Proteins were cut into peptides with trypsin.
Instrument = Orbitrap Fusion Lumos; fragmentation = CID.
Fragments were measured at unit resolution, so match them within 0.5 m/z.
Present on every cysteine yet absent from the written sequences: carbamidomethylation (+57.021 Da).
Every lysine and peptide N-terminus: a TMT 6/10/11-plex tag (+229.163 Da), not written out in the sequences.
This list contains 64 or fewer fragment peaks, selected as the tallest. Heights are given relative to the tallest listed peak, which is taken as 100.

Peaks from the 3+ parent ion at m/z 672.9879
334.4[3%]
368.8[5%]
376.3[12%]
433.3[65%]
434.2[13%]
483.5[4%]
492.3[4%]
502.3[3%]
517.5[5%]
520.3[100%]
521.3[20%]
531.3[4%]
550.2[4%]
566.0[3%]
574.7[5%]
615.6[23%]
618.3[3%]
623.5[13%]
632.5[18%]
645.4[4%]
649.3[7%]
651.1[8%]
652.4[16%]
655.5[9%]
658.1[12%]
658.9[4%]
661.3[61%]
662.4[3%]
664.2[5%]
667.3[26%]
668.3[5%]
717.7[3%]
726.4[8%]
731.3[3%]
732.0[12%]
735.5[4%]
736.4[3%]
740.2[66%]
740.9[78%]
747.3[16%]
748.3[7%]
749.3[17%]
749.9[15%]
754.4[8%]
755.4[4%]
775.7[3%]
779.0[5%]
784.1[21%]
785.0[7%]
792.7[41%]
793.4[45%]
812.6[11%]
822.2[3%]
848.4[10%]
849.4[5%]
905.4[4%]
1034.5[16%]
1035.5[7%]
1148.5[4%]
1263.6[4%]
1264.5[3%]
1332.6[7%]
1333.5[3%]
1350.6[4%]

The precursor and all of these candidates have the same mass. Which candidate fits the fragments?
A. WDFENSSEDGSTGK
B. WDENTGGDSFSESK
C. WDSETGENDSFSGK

C (WDSETGENDSFSGK). Series b and y, matched ions: 4 for A, 2 for B and 16 for C.

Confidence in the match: high
Fragment ions: {"520.3": "y3", "740.2": "b11-H2O 2+", "433.3": "y2", "792.7": "b12 2+", "784.1": "b12-H2O 2+", "521.3": "y3 M+1", "632.5": "b9 2+", "749.3": "b11 2+", "747.3": "b4", "1034.5": "b7", "623.5": "b9-H2O 2+", "434.2": "y2 M+1", "376.3": "y1", "812.6": "b13-H2O 2+", "848.4": "b5", "754.4": "y5", "649.3": "y4-H2O", "1332.6": "b10-H2O", "1035.5": "b7 M+1", "748.3": "b4 M+1", "574.7": "b8 2+", "849.4": "b5 M+1", "1350.6": "b10", "531.3": "b2", "905.4": "b6", "1148.5": "b8", "492.3": "y7 2+", "755.4": "y5 M+1", "1263.6": "b9", "618.3": "b3", "502.3": "y3-H2O", "334.4": "y4 2+", "1264.5": "b9 M+1"}